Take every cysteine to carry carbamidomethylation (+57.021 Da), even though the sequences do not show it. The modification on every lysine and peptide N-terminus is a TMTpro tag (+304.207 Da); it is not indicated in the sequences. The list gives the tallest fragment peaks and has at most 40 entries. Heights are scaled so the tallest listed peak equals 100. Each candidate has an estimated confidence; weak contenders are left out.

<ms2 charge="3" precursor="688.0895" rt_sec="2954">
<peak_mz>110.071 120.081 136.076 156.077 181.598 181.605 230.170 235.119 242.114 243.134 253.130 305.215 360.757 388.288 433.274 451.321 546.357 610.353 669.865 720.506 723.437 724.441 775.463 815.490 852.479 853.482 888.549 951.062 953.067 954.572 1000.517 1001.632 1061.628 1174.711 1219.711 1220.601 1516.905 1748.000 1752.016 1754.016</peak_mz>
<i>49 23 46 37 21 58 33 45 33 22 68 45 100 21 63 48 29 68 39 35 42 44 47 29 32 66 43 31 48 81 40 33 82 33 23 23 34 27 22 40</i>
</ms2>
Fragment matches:
* 451.321 = y1
* 720.506 = y3
* 360.757 = y3²⁺
* 1061.628 = y6
* 1174.711 = y7
* 1516.905 = y10
* 815.490 = y11²⁺
* 433.274 = b1
* 546.357 = b2
* 775.463 = b4
* 888.549 = b5
* 1001.632 = b6
* 305.215 = cleaved tag
Proposed sequence: QITQLLPEDLRK 99%
Formula: C80[13C]14H162N20[15N]4O26 | Share of listed intensity explained: 36% | Cleavages seen: 7 of 11 | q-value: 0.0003 | Protein's organism: Mus musculus

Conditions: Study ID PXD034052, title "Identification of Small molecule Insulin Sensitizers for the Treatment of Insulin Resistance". The sample material stems from Mus musculus. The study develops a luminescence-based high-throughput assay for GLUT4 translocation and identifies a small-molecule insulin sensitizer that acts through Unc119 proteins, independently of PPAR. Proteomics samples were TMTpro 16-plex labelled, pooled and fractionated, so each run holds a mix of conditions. Sample conditions: multiplex: pooled TMTpro-16plex channels of mixed experimental conditions. The proteins had been digested by trypsin. Acquisition: HCD on Orbitrap Eclipse.